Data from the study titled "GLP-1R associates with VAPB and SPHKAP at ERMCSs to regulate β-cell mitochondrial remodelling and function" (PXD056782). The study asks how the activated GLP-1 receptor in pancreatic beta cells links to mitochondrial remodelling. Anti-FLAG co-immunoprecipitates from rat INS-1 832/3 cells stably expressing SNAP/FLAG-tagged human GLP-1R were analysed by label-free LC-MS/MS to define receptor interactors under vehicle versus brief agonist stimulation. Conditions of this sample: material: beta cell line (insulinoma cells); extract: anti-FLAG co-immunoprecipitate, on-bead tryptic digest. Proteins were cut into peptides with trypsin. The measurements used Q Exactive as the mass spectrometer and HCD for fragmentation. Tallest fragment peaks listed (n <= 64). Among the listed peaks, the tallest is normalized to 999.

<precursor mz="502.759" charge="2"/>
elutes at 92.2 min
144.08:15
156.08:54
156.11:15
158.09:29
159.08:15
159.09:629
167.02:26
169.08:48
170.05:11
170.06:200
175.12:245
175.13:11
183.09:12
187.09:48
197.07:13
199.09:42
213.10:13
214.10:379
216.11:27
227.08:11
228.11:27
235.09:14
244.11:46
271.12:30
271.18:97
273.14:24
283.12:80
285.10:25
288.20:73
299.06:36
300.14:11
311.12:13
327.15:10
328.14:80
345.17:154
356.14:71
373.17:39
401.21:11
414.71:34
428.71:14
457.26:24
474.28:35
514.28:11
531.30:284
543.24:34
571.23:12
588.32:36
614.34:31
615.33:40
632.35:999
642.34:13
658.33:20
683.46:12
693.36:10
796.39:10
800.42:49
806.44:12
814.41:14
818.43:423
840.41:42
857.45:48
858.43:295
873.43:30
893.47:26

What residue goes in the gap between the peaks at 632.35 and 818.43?
The gap is 186.08, which matches tryptophan (W), residue mass 186.08.

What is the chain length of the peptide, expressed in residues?
Peptide length = 7 residues.

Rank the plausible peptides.
WWTGWIR, probability 99%

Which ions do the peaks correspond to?
158.09 = y1-NH3+; 159.09 = imm(W); 175.12 = y1+; 216.11 = GW-CO internal; 244.11 = GW internal; 271.18 = y2-NH3+; 288.20 = y2+; 345.17 = a2+; 373.17 = b2+; 401.21 = y6-NH3++; 457.26 = y3-NH3+; 474.28 = y3+; 514.28 = y4-NH3+; 531.30 = y4+; 614.34 = y5-H2O+; 615.33 = y5-NH3+; 632.35 = y5+; 800.42 = y6-H2O+; 818.43 = y6+

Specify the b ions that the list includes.
b2.

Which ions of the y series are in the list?
y1, y2, y3, y4, y5 and y6.

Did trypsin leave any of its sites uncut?
No missed sites.

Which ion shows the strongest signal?
m/z 632.35, ion y5+, the last 5 residues (TGWIR), charge 1+.